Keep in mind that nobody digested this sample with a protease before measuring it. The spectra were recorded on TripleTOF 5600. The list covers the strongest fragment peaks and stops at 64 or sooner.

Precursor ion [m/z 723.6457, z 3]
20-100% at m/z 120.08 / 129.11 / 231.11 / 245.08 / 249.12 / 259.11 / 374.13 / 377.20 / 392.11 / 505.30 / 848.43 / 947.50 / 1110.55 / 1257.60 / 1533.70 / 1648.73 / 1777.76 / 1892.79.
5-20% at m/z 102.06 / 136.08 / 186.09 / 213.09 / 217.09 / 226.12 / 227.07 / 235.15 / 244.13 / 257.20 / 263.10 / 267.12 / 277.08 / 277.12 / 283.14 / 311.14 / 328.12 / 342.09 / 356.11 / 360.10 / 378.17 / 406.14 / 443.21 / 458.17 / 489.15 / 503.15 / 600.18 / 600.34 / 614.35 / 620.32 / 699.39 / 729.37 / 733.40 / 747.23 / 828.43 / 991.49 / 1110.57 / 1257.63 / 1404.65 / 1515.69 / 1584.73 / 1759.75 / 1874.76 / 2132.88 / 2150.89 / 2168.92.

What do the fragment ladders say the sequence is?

Since the precursor at m/z 723.6457 has charge 3+, its neutral mass is 2167.915 Da.

y ions: C-terminus first, starting mass water plus a proton (19.018):
y ion 377.20: +358.18 = an open gap
y ion 505.30: +128.10 = K
y ion 620.32: +115.02 = D
y ion 733.40: +113.08 = L/I
y ion 848.43: +115.03 = D
y ion 947.50: +99.07 = V
y ion 1110.57: +163.07 = Y
y ion 1257.63: +147.06 = F
y ion 1404.65: +147.02 = M(+15.99)
y ion 1533.70: +129.05 = E
y ion 1648.73: +115.03 = D
y ion 1777.76: +129.03 = E
y ion 1892.79: +115.03 = D
Delta (MH+ - last y): 276.13 = a gap (could be L/I + Y, in either order)

The steps fix {276.13}DEDEM(+15.99)FYVDLDK{358.18}, where a mass stands for residues that they leave open. Each L may be isoleucine.

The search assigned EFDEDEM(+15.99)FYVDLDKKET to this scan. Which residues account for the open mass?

EF weighs 276.111, for the gap of 276.13.
KET weighs 358.185, for the gap of 358.18.
Whole peptide: calculated 2167.914 Da, measured 2167.915.

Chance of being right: 99%
Labelled peaks:
377.20 → y3
505.30 → y4
620.32 → y5
733.40 → y6
848.43 → y7
947.50 → y8
1110.57 → y9
1257.63 → y10
1404.65 → y11
1533.70 → y12
1648.73 → y13
1777.76 → y14
1892.79 → y15
277.12 → b2
1515.69 → y12-18
1584.73 → y13-64
1759.75 → y14-18
1874.76 → y15-18
259.11 → b2-18
374.13 → b3-18
747.23 → b6-18
249.12 → a2
2168.92 → precursor
277.08 → int EM(+15.99)
283.14 → int FY-28
311.14 → int FY
342.09 → int DED-18
360.10 → int DED
378.17 → int YVD
392.11 → int DEM(+15.99)
443.21 → int VDLD
458.17 → int M(+15.99)FY
489.15 → int DEDE